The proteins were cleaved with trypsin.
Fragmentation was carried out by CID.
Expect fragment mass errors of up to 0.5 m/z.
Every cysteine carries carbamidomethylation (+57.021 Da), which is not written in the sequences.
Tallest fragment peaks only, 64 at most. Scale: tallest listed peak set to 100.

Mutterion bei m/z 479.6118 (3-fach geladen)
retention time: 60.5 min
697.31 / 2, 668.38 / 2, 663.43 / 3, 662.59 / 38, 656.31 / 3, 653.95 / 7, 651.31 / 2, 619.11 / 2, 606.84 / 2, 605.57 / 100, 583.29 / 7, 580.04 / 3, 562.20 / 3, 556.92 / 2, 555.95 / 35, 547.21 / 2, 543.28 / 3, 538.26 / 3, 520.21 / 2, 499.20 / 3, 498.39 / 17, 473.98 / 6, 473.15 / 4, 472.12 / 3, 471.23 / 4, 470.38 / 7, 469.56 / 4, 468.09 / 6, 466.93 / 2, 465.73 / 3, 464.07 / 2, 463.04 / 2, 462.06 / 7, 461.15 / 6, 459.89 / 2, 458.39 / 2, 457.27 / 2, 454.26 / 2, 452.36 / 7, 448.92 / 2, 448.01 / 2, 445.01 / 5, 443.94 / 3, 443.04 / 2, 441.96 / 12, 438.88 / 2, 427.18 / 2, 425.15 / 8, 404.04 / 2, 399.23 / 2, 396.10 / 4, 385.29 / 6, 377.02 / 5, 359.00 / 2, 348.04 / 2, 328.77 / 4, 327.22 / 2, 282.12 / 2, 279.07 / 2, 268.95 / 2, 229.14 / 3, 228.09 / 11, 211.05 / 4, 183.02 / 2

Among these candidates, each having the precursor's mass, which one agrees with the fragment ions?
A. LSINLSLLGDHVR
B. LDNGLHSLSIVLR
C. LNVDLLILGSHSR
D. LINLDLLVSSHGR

LNVDLLILGSHSR, option C.

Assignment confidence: 99%
Peaks accounted for: y5 at 543.28; y6 at 656.31; y8 2+ at 441.96; y9 2+ at 498.39; y10 2+ at 555.95; y11 2+ at 605.57; y12 2+ at 662.59; b2 at 228.09; b3 at 327.22